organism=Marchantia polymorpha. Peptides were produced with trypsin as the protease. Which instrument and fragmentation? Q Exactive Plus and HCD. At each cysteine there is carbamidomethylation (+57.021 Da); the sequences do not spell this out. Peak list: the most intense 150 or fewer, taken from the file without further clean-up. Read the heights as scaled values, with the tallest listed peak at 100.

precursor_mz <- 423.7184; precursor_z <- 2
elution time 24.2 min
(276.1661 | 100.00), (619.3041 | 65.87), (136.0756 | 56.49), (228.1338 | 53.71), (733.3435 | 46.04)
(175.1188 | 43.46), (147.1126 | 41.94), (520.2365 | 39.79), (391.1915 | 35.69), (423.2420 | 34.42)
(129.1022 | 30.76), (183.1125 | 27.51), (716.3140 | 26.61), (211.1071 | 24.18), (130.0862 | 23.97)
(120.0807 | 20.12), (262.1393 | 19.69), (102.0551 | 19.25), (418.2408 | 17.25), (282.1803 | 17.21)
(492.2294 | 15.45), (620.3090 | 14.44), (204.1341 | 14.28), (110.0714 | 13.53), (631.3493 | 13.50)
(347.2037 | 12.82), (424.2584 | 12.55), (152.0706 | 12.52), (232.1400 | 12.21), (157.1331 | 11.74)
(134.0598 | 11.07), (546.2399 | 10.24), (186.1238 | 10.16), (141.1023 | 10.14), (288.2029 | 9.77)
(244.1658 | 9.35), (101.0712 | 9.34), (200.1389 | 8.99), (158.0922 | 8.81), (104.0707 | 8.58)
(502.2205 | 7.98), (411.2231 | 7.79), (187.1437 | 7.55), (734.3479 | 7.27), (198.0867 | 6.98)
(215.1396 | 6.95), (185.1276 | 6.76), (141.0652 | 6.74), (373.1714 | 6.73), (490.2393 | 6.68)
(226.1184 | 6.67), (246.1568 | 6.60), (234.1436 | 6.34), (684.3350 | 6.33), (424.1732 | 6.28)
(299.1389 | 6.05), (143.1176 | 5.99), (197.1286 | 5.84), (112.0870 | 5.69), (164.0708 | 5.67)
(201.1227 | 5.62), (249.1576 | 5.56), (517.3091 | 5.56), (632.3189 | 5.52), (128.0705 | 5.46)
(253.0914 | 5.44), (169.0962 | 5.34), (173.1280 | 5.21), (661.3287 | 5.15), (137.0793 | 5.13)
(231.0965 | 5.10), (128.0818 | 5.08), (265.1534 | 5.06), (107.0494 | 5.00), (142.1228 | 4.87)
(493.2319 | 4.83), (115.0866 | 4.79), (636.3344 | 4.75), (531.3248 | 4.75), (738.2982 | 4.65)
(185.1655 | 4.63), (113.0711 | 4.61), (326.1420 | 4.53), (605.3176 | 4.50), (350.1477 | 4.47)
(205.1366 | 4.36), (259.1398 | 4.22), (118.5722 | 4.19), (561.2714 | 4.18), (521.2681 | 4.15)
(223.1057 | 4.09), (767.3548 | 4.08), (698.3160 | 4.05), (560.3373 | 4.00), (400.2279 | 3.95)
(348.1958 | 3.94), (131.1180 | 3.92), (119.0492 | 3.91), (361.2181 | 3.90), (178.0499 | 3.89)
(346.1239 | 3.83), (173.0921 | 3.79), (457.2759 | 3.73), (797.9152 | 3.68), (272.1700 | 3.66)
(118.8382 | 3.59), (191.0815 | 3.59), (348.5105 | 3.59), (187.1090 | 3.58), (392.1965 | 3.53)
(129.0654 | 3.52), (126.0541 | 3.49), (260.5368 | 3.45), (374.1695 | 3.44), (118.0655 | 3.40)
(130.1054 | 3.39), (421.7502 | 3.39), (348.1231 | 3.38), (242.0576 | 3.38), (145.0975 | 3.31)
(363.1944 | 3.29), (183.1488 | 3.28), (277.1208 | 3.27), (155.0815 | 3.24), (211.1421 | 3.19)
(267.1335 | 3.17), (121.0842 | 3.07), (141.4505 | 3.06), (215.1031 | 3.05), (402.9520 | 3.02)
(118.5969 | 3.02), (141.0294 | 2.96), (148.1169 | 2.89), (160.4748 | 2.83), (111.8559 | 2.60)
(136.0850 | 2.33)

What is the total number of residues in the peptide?
The peptide is 7 residues long.

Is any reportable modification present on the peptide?
Nope.

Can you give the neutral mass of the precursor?
Result 845.422 Da; calc: (m/z − 1.00728) × 2.

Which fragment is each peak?
102.0551  Imm-E
112.0870  Imm-R-NH3
158.0922  y1-NH3
175.1188  y1
200.1389  a2
211.1071  b2-NH3
228.1338  b2
259.1398  y2-NH3
276.1661  y2
346.1239  EDT internal
374.1695  y3-NH3
391.1915  y3
392.1965  y3 iso1
502.2205  y4-H2O
520.2365  y4
619.3041  y5
620.3090  y5 iso1
716.3140  y6-NH3
733.3435  y6
734.3479  y6 iso1

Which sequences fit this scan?
LNVEDTR
Confidence in the match: 0.99

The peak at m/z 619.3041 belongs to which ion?
The signal at m/z 619.3041 is annotated y5: the last 5 residues (VEDTR), charge 1+.

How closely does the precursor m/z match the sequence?
Theoretical m/z 423.7194; mass error -2.4 ppm.

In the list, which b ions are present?
b2.

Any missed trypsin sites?
No missed cleavages.